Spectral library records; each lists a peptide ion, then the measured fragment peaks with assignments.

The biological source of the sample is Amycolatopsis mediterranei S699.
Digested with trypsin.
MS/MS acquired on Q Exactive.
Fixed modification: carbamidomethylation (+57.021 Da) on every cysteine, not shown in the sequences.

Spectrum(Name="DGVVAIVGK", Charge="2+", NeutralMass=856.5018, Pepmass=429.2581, mass=np.array([70.066, 72.081, 84.045, 84.081, 86.097, 88.040, 102.055, 110.071, 120.081, 129.102, 143.118, 145.061, 147.112, 157.133, 171.112, 171.149, 173.055, 175.118, 185.127, 185.165, 186.123, 199.179, 204.134, 208.156, 226.118, 239.175, 244.128, 272.123, 284.196, 303.202, 356.271, 383.263, 416.286, 417.288, 476.282, 487.322, 488.325, 586.391, 587.394, 605.318]), ab=np.array([38, 1000, 18, 57, 247, 44, 21, 30, 29, 102, 42, 44, 46, 24, 36, 38, 94, 37, 25, 28, 28, 20, 166, 22, 37, 19, 57, 126, 96, 154, 21, 19, 42, 48, 24, 115, 156, 122, 285, 19]), annotation=["", "imm. V", "", "imm. K-NH3", "imm. L/I", "a1", "", "", "", "y1-H2O", "int. VA-CO", "a2", "y1", "int. AI-CO", "int. VA", "", "b2", "", "int. AI", "", "y2-H2O", "", "y2", "", "", "", "a3", "b3", "int. VAI", "y3", "", "int. VVAI", "y4", "", "", "y5", "", "y6", "", ""])
How sure: secure

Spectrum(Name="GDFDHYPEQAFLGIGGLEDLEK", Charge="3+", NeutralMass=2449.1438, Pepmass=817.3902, mass=np.array([171.112, 178.053, 191.119, 219.112, 261.160, 276.156, 355.164, 389.235, 504.265, 545.216, 572.726, 580.736, 581.231, 633.306, 655.277, 735.268, 803.407, 860.440, 973.521, 974.512, 1030.546, 1031.541, 1090.427, 1144.623, 1160.452, 1161.477, 1162.454, 1308.528, 1478.639, 1479.640]), ab=np.array([131, 100, 76, 100, 107, 80, 78, 99, 266, 253, 117, 118, 288, 92, 85, 304, 340, 1000, 217, 146, 749, 842, 104, 267, 372, 516, 139, 149, 99, 123]), annotation=["int. LG", "", "int. AF-CO", "int. AF", "int. FL", "y2", "", "y3", "y4", "b9 2+", "", "b10 2+", "", "y5", "", "b6", "y7", "y8", "y9", "", "y10", "y10 isotope", "", "", "b10", "", "", "", "", ""])
How sure: secure

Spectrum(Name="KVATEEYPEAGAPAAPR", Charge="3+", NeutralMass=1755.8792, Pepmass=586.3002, mass=np.array([129.102, 136.075, 173.128, 199.107, 201.123, 208.618, 210.026, 212.103, 227.102, 229.118, 255.145, 256.152, 272.173, 298.139, 343.207, 377.202, 377.704, 414.246, 468.748, 511.297, 542.304, 543.300, 582.330, 639.356, 658.325, 710.393, 753.398, 760.288, 771.396, 793.400, 803.390, 821.403, 839.437, 842.432, 936.492, 1002.408, 1003.411, 1047.501, 1048.488, 1175.545]), ab=np.array([97, 203, 65, 71, 73, 52, 102, 72, 228, 58, 80, 402, 81, 63, 69, 47, 49, 140, 98, 1000, 214, 146, 63, 349, 170, 277, 112, 111, 63, 62, 47, 413, 126, 64, 102, 54, 61, 96, 58, 50]), annotation=["", "imm. Y", "", "int. PE-CO", "", "", "", "", "int. PE", "", "y2-NH3", "y5 2+", "y2", "int. PEA", "y3", "", "", "y4", "y10 2+", "y5", "", "", "y6", "y7", "", "y8", "", "", "", "", "b7-H2O", "b7", "y9", "", "y10", "", "", "b9", "", "b11"])
How sure: secure

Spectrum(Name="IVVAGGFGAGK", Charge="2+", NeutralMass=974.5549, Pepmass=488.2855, mass=np.array([70.066, 72.081, 74.061, 84.045, 84.081, 86.097, 88.040, 101.071, 110.071, 120.081, 129.102, 136.076, 143.118, 147.113, 157.134, 159.076, 171.113, 171.150, 175.119, 178.053, 185.165, 187.071, 187.144, 204.134, 213.159, 215.139, 275.171, 312.228, 332.192, 390.174, 461.206, 462.272, 479.262, 536.284, 593.303, 645.360, 664.340, 760.375, 763.409, 862.477]), ab=np.array([91, 479, 81, 52, 97, 1000, 52, 63, 52, 84, 161, 43, 103, 66, 43, 200, 76, 58, 103, 235, 941, 42, 449, 99, 655, 90, 72, 76, 157, 40, 49, 78, 89, 65, 354, 75, 483, 209, 647, 56]), annotation=["", "imm. V", "", "", "imm. K-NH3", "imm. L/I", "", "", "", "imm. F", "y1-H2O", "", "int. VA-CO", "y1", "", "", "int. VA", "", "", "", "a2", "", "", "y2", "b2", "", "y3", "b3", "y4", "", "", "", "y5", "y6", "y7", "", "y8", "", "y9", "y10"])
How sure: secure

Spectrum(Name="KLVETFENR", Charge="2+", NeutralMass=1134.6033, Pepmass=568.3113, mass=np.array([84.081, 85.011, 86.097, 101.108, 110.072, 129.102, 158.087, 175.119, 178.053, 195.086, 197.128, 210.025, 234.069, 241.996, 292.097, 294.097, 477.073, 559.802, 666.316, 795.356, 843.433, 894.430, 1007.505]), ab=np.array([812, 104, 132, 101, 352, 895, 140, 120, 458, 198, 107, 510, 417, 605, 838, 178, 182, 120, 514, 567, 170, 1000, 589]), annotation=["imm. K-NH3", "", "imm. L/I", "a1", "", "", "", "y1", "", "", "", "", "", "", "", "", "", "prec-NH3 2+", "y5", "y6", "", "y7", "y8"])
How sure: secure